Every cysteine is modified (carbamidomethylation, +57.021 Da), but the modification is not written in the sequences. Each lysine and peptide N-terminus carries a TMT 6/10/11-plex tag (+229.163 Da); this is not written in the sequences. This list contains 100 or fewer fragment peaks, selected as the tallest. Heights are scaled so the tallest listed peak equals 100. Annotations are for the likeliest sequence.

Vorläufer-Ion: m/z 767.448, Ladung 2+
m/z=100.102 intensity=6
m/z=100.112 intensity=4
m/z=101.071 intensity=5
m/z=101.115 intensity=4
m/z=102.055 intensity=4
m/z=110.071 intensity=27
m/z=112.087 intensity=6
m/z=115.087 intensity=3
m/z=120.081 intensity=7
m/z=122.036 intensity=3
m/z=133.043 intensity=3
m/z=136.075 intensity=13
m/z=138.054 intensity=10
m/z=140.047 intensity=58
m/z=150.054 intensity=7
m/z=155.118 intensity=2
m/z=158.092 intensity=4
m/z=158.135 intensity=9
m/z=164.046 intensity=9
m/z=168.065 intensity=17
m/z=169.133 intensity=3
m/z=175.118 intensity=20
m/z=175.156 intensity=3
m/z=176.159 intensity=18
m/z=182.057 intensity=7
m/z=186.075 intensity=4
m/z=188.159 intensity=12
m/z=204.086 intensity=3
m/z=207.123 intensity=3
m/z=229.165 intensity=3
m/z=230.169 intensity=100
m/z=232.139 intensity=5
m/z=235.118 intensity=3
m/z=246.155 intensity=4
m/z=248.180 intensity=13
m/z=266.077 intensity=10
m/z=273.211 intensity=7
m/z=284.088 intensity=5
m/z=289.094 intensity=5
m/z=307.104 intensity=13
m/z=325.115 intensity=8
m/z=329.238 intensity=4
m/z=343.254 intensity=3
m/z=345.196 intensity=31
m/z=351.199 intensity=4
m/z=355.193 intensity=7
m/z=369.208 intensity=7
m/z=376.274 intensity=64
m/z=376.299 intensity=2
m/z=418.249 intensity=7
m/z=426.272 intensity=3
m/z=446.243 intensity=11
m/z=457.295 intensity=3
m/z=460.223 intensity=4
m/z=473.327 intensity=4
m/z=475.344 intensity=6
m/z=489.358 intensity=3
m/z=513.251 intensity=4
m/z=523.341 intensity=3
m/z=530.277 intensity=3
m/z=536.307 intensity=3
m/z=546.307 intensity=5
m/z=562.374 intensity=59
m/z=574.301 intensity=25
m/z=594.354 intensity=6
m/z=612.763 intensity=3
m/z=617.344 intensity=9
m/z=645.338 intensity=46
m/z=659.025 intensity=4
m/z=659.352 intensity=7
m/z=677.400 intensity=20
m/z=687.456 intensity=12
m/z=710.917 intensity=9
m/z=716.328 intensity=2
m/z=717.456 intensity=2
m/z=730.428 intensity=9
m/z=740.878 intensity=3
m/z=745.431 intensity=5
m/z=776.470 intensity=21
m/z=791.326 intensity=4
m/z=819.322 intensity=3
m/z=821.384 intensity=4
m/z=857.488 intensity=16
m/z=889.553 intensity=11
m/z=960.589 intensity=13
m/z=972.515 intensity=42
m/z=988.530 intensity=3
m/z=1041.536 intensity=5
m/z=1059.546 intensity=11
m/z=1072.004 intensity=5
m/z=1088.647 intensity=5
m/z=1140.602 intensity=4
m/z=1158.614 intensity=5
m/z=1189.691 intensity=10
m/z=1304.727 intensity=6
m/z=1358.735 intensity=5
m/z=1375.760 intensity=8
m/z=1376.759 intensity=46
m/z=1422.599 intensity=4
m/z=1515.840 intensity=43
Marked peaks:
101.071,immonium Q
230.169,whole tag
345.196,b1
376.274,y1
418.249,a2
446.243,b2
475.344,y2
546.307,a3
562.374,y3
574.301,b3
617.344,a4
645.338,b4
677.400,y4
776.470,y5
857.488,b6
889.553,y6
960.589,y7
972.515,b7
1041.536,b8-H2O
1059.546,b8
1088.647,y8
1140.602,b9-H2O
1158.614,b9
1189.691,y9
Hits:
1. DTQAIVDSVK | 0.99
Modified residues: only the fixed ones
Molecular formula: C61[13C]8H118N14[15N]2O22
Matched intensity: 47%
Backbone bonds with an ion: 9 of 9
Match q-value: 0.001
Neutral mass: 1532.881 Da
Peptide ends: one end was not made by the enzyme
Stretches of unproven order: none

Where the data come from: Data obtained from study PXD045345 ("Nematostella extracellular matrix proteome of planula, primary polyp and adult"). Species of origin: Nematostella vectensis. Recorded for this sample: material: decellularized mesoglea (extracellular matrix). Cleaved with trypsin. Instrument used: Q Exactive.